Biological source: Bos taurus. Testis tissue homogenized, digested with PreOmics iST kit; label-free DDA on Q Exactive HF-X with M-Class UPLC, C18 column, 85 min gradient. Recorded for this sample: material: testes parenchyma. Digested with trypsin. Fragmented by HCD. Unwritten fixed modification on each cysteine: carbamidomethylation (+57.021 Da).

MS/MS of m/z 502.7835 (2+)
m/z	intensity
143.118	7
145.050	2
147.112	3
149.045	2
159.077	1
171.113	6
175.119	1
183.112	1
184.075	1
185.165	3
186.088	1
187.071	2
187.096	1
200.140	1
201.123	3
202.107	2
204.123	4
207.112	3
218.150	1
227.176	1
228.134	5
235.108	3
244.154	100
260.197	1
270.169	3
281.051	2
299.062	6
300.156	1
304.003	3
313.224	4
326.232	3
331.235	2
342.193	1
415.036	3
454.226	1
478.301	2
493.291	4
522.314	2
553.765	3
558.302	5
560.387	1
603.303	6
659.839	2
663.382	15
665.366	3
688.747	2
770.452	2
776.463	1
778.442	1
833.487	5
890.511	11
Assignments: 147.112: y1 +K, 218.150: y2 +A, 558.302: y5 +PWG, 770.452: y7 +LV, 235.108: b2 +YA, 200.140: y2-H2O, 201.123: y2-NH3, 207.112: a2
Match: YALVPWGAK (confidence 0.90)
Modifications: none | Calculated monoisotopic mass: 1003.5491 Da | Precursor error: +3.3 ppm | Matched intensity: 9% | Cleavages seen: 4 of 8 | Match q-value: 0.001 | Observed mass: 1003.552 Da | Order not shown by the fragments: Y1-A2, L3-V4, P5-G7